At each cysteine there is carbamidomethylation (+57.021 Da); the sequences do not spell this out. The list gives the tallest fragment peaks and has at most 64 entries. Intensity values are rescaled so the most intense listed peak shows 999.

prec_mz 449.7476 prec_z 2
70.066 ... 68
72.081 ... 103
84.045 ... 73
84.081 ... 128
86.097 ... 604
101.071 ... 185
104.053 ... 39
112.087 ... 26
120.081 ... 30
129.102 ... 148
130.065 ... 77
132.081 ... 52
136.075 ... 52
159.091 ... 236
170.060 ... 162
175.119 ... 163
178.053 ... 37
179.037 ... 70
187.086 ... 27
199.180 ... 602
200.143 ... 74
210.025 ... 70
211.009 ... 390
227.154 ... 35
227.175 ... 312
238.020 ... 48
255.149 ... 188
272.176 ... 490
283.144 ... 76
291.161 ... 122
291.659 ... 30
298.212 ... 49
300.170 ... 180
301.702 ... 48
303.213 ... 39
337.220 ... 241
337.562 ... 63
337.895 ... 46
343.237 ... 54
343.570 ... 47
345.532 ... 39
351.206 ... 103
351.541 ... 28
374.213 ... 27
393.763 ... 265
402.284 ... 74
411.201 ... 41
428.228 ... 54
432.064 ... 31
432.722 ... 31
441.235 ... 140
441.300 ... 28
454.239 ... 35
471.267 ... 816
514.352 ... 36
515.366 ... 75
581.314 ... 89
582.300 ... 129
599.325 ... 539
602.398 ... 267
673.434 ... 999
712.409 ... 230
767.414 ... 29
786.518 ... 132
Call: WLQPAQR
ID confidence: 99%
PTMs: none | Elemental formula: C41H63N13O10 | Monoisotopic mass: 897.4821 Da | Precursor mass error: -1.6 ppm | Share of listed intensity explained: 42% | Backbone bonds with an ion: 5 of 6 | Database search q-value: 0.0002 | Protein match: Zinc finger protein 140 (ZNF140, P52738) | Location: 22-28 | Species: Homo sapiens
Assignments: {"imm. P": 70.07, "imm. Q-NH3": 84.05, "imm. L/I": 86.10, "imm. Q": 101.07, "imm. R-NH3": 112.09, "imm. W": 159.09, "y1": 175.12, "a2": 272.18, "b2": 300.17, "y3": 374.21, "b3-NH3": 411.20, "b3": 428.23, "precursor-NH3++": 441.24, "y4-NH3": 454.24, "y4": 471.27, "y5-NH3": 582.30, "y5": 599.33, "y6": 712.41}

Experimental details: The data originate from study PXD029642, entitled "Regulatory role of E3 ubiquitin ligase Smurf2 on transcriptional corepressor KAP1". Sample organism: Homo sapiens. Sample conditions: strain: HEK293T; material: cells; genotype: FLAG-KAP1 overexpression. Protease: trypsin. Which instrument and fragmentation? Q Exactive and HCD.